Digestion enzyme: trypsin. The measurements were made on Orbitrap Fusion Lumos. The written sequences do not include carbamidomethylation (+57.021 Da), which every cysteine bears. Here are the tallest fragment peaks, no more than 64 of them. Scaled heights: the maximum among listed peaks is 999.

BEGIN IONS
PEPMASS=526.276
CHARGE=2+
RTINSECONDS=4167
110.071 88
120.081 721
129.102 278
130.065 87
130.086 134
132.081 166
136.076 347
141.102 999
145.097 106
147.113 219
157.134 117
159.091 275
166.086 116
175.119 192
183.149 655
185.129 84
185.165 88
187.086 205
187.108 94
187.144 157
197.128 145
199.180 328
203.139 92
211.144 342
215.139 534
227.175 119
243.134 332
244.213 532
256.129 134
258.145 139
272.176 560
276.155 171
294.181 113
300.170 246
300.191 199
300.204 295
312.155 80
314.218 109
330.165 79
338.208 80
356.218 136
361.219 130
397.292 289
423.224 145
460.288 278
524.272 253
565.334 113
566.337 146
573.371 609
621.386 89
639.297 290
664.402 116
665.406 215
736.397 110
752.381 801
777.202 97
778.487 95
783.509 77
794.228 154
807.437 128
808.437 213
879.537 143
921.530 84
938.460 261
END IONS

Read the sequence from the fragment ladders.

A neutral mass of 1050.537 Da follows from the precursor at m/z 526.276 with charge 2+.

In the y series, reading runs from the C-terminus and begins at water plus a proton (19.018):
y1 147.113: +128.095 = K
y2 276.155: +129.042 = E
y3 423.224: +147.069 = F
y4 524.272: +101.048 = T
y5 639.297: +115.025 = D
y6 752.381: +113.084 = L/I
y7 938.460: +186.079 = W
Spacing between the final y ion and MH+: 113.08 = L/I

The match is the peptide LWIDTFEK. Its calculated mass is 1050.539 Da. The steps do not tell L from I, so the letters chosen there are not shown by the ladders.

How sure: confident, 99%
Matched peaks: 752.381 y6, 120.081 Imm-F, 272.176 a2, 639.297 y5, 129.102 y1-H2O, 159.091 Imm-W, 938.460 y7, 524.272 y4, 300.170 b2, 147.113 y1, 276.155 y2, 423.224 y3, 258.145 y2-H2O, 130.086 y1-NH3, 312.155 internal IDT-H2O, 330.165 internal IDT